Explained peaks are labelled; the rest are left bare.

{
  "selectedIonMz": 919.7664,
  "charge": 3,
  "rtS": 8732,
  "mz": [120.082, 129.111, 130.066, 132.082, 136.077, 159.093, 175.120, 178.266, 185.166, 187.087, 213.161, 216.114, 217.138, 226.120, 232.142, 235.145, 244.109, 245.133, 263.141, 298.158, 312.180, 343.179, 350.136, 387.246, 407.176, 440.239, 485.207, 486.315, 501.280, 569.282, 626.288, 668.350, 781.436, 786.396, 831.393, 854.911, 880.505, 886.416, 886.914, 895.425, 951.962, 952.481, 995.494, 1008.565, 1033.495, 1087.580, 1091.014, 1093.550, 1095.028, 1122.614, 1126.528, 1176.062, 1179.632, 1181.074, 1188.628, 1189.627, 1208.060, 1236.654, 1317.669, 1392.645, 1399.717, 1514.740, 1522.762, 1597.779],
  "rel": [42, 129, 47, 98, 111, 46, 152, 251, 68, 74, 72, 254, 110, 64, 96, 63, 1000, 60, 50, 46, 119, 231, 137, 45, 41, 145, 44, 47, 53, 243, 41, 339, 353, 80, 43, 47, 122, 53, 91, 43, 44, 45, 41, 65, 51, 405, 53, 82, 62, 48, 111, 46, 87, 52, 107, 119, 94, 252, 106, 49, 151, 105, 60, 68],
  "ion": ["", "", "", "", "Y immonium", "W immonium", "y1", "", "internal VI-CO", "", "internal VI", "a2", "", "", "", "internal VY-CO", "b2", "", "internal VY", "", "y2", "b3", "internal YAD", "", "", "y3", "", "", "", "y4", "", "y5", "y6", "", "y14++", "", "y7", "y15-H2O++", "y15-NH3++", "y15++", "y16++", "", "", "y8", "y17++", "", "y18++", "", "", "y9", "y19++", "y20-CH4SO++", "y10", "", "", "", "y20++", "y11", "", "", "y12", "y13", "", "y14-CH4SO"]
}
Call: GWVYADYLQM(ox)DYGGNQVIVEQHR
ID confidence: firm, 99%
Also possible: -
Monoisotopic mass: 2756.2653 Da | Mass error: +4.4 ppm | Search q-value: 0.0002 | Source protein: Hypothetical conserved protein (RHE_CH03012, Q2K5V7) | Protein positions: 76-98 | Species: Rhizobium etli | Neutral mass: 2756.277 Da

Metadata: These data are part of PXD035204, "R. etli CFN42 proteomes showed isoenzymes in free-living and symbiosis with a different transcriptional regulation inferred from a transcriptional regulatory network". Species of origin: Rhizobium etli CFN 42. The sample: strain: CFN42; material: bacteroids from root nodules; setting: symbiosis with Phaseolus vulgaris; time: 18 days post-inoculation. The protein sample was treated with trypsin for digestion. Instrument used: LTQ. Fragmentation used: HCD.